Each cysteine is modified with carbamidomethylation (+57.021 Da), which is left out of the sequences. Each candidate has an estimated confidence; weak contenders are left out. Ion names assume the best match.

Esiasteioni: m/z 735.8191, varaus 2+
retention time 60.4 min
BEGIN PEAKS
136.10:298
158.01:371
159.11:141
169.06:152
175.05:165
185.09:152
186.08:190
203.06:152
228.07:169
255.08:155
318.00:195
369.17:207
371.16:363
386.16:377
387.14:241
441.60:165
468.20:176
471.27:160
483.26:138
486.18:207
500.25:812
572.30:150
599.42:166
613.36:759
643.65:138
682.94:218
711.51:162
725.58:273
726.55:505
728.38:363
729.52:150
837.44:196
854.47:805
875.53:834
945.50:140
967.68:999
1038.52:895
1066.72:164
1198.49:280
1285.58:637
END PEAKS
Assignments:
  1038.52 y_7
  875.53 y_6
  500.25 y_3
  613.36 y_4
  1285.58 y_9
  726.55 prec-H2O++
  158.01 a_2
  371.16 y_2
  728.38 y_5
  136.10 Y immonium
  1198.49 y_8
  186.08 b_2
  255.08 b_3-H2O
  169.06 b_2-NH3
  185.09 y_1
  729.52 y_5 iso1
  159.11 W immonium
  483.26 y_3-NH3
Match: NASCYFDIEWR(+10)
Confidence in the match: confident
Other candidates: none in contention
Mods: a heavy SILAC label on R11
Calculated mass: 1469.6273 Da
Mass error: -2.5 ppm
Share of listed intensity explained: 56%
Organism: Homo sapiens
Precursor neutral mass: 1469.624 Da
Stretches of unproven order: N1-A2

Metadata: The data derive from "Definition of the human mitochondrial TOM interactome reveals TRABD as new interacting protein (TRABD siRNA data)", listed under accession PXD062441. Sample from Homo sapiens. Protein digestion was performed with trypsin. Fragmentation: HCD; instrument: Orbitrap Ascend. Fragment m/z values are accurate only to about 0.5.